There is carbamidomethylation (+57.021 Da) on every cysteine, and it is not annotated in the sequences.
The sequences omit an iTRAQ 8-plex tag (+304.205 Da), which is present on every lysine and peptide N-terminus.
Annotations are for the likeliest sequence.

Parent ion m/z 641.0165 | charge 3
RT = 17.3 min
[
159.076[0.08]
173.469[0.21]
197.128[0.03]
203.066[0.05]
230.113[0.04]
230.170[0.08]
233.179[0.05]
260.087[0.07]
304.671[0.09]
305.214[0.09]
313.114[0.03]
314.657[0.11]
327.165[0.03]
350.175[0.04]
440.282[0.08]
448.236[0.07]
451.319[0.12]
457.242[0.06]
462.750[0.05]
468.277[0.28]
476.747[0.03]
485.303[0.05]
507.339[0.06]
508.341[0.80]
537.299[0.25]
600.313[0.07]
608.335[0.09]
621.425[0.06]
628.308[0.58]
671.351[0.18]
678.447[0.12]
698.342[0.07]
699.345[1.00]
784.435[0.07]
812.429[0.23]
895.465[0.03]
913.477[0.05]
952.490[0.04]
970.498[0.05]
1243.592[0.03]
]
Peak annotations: {"y1": 451.32, "y2": 508.34, "y3": 621.43, "y4": 678.45, "b1": 468.28, "b2": 628.31, "b3": 699.35, "b4": 812.43, "b5": 913.48, "b6": 970.50, "b9": 1243.59, "b5-H2O": 895.47, "b6-H2O": 952.49, "a1": 440.28, "a2": 600.31, "a3": 671.35, "a4": 784.44, "int TG": 159.08, "int SD": 203.07, "int TGA": 230.11, "int SDG": 260.09, "cleaved tag": 305.21}
Call: YCAITGASDGIGK
Confidence: 0.99
Not ruled out: nothing close
Matched intensity: 75% | Observed mass: 1920.028 Da | Order taken from the database: A7-D9

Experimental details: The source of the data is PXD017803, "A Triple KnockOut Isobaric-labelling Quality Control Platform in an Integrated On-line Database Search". The sample was sourced from Saccharomyces cerevisiae. The study presents a quality control platform for isobaric-tag (TMTpro) quantification built on a Triple Knock-Out yeast digest standard, in which knockout channels reveal ratio compression from ion interference. Labelled standard digests are acquired with different acquisition methods to compare interference and instrument performance. Digestion protease: trypsin. Fragmentation used: HCD.